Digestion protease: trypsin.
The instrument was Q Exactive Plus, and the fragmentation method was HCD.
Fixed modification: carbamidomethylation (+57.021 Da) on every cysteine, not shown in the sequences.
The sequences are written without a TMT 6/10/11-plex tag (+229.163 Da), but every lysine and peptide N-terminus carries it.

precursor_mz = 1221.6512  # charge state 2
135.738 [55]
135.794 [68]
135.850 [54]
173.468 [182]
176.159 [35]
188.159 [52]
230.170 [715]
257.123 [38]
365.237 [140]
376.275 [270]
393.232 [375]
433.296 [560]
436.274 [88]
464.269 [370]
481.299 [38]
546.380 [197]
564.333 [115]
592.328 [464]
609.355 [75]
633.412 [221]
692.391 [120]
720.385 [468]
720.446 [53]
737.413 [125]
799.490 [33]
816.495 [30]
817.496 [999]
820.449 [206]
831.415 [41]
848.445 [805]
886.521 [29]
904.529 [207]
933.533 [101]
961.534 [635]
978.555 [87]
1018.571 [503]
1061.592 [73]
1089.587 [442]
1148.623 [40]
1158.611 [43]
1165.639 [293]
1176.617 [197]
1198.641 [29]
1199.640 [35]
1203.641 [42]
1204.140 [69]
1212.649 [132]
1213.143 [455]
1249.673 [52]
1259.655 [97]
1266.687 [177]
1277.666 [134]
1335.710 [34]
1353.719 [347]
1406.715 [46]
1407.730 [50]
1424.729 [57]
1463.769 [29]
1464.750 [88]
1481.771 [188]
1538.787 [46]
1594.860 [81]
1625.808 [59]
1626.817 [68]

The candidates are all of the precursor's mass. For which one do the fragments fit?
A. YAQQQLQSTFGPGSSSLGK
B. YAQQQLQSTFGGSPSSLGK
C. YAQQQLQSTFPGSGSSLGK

The answer is B. The b and y ions that match come to 21 for A, 24 for B and 21 for C.

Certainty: 0.99
Fragment annotation: 230.17 [cleaved tag], 257.12 [int(QQ)], 365.24 [a1], 376.28 [y1], 393.23 [b1], 433.30 [y2], 436.27 [a2], 464.27 [b2], 546.38 [y3], 564.33 [a3], 592.33 [b3], 633.41 [y4], 692.39 [a4], 720.39 [b4], 720.45 [y5], 799.49 [y6-H2O], 817.50 [y6], 820.45 [a5], 831.42 [b5-NH3], 848.45 [b5], 886.52 [y7-H2O], 904.53 [y7], 933.53 [a6], 961.53 [b6], 1018.57 [y9], 1061.59 [a7], 1089.59 [b7], 1148.62 [y10-NH3], 1158.61 [b8-H2O], 1165.64 [y10], 1176.62 [b8], 1212.65 [parent-H2O 2+], 1213.14 [parent-NH3 2+], 1249.67 [a9], 1259.66 [b9-H2O], 1266.69 [y11], 1277.67 [b9], 1335.71 [y12-H2O], 1353.72 [y12], 1406.72 [b10-H2O], 1407.73 [b10-H2O iso1], 1424.73 [b10], 1538.79 [b12], 1594.86 [y14], 1625.81 [b13], 1626.82 [b13 iso1]